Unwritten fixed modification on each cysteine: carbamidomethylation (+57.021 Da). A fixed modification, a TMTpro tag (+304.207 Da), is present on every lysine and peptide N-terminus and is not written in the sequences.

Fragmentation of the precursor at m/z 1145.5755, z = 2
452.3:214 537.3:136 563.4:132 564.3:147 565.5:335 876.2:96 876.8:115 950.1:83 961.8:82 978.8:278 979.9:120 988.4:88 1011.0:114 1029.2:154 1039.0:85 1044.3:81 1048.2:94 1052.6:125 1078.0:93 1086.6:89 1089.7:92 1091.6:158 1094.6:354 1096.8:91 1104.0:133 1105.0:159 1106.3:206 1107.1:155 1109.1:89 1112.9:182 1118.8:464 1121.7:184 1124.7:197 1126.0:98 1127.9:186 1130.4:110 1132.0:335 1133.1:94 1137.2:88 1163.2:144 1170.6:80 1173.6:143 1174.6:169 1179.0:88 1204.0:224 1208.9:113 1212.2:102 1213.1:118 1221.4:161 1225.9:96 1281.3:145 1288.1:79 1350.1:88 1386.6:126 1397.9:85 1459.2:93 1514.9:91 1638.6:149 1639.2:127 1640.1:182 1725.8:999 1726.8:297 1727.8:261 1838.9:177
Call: FIPNQTEAMEFDIFQR
Estimated probability: 90%
Alternatives: none close
Precursor error: -2.6 ppm
Backbone bonds with an ion: 4 of 15
Peak assignments: y4 at 563.4, y11 at 1386.6, y14 at 1725.8, y15 at 1838.9, b1 at 452.3, b2 at 565.5, y14 isotope at 1726.8

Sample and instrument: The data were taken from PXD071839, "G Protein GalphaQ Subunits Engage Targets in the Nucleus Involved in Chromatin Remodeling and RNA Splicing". The biological material was derived from Homo sapiens. Conditions of this sample: strain: HEK293A; material: cells; extract: streptavidin pulldown of biotinylated proteins; multiplexed conditions: Galphaq(Q209L)-TurboID, Galphaq(wild type)-TurboID, TurboID-CaaX control. Proteins were proteolysed with trypsin. Acquisition details: instrument Orbitrap Fusion, fragmentation CID. The fragment scans are low resolution (about ±0.5 m/z).